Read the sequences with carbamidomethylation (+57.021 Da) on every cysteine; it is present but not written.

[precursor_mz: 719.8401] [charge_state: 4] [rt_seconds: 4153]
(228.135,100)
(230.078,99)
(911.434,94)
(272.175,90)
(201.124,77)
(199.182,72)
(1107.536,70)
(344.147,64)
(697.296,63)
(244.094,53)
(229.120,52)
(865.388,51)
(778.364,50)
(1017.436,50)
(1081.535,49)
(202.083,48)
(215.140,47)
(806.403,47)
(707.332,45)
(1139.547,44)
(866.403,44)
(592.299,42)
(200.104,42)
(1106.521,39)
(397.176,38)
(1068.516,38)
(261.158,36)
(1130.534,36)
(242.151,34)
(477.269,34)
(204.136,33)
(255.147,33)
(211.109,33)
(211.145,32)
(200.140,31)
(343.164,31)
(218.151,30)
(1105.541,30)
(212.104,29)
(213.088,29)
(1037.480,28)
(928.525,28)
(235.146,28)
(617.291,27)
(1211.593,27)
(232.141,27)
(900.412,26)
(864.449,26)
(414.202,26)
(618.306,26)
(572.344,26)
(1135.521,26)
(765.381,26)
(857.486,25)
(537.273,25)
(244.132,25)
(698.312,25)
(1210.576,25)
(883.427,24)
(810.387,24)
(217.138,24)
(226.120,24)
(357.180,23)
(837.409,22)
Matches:
#1 NDLDDIVKEQEFAHSGNVSADDSTAAK [probable]
Mods: none; Error: +7.1 ppm; Bond coverage: 9 of 26; Observed mass: 2875.331 Da
Fragment assignments: y2 218.151, y5 477.269, y6 592.299, y7 707.332, y8 778.364, y9 865.388, y12 1135.521, b2 230.078, b3 343.164, y2-H2O 200.140, y2-NH3 201.124, y20-H2O²⁺ 1037.480, a2 202.083, internal TAA-H2O 226.120, internal TAA 244.132, internal DLD 344.147

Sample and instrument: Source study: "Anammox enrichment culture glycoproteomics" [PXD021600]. Organisms in this study: Candidatus Kuenenia stuttgartensis and Candidatus Brocadia sapporoensis. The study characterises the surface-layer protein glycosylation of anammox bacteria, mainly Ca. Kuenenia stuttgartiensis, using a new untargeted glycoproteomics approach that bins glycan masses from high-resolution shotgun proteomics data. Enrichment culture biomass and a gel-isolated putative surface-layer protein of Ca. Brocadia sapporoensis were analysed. Experimental condition: material: enrichment culture biomass. The peptides result from digestion with trypsin. Fragment spectra were generated by HCD and measured on Q Exactive.